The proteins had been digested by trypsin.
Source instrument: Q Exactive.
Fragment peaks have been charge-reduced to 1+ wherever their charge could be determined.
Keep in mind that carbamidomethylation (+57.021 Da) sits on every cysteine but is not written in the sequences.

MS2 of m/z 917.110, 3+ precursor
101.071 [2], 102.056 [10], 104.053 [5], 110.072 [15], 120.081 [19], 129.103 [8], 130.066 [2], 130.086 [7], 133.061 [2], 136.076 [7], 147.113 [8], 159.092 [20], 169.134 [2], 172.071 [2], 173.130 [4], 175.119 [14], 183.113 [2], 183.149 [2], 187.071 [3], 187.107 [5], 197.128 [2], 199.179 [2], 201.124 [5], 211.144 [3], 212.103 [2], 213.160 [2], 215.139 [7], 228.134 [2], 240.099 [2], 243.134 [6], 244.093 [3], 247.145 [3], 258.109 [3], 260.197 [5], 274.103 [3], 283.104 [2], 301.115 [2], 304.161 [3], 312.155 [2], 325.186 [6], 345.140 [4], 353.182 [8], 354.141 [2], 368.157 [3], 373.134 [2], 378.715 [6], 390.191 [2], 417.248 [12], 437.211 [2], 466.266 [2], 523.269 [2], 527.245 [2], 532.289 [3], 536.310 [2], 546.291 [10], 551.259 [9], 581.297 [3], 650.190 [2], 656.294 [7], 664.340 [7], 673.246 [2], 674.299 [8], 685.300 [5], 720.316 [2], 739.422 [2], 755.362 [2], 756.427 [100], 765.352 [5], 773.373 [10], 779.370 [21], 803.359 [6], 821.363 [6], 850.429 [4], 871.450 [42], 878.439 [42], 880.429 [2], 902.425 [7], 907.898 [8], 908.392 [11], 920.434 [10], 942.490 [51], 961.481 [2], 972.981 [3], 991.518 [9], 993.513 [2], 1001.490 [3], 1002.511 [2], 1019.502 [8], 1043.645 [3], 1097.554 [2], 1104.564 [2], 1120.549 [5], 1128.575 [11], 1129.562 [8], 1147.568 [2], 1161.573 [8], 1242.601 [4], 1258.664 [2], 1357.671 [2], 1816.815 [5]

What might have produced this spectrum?
VSGEATEVFVVGSMNNWADPIELER (confidence 99%)

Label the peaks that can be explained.
- 175.12: y1
- 304.16: y2
- 417.25: y3
- 546.29: y4
- 756.43: y6
- 378.72: y6++
- 871.45: y7
- 942.49: y8
- 1128.58: y9
- 1242.60: y10
- 187.11: b2
- 674.30: b7
- 773.37: b8
- 920.43: b9
- 1019.50: b10
- 527.25: b6-H2O
- 656.29: b7-H2O
- 755.36: b8-H2O
- 902.43: b9-H2O
- 1001.49: b10-H2O
- 183.15: PI-CO internal
- 187.07: GE internal
- 211.14: PI internal
- 215.14: IE-CO internal
- 240.10: GEA-H2O internal
- 243.13: IE internal
- 247.15: VF internal
- 258.11: GEA internal
- 274.10: SGE internal
- 345.14: SGEA internal
- 102.06: imm(E)
- 104.05: imm(M)
- 120.08: imm(F)
- 159.09: imm(W)

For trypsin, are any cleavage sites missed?
It has none.

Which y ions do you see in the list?
y1, y2, y3, y4, y6, y7, y8, y9 and y10.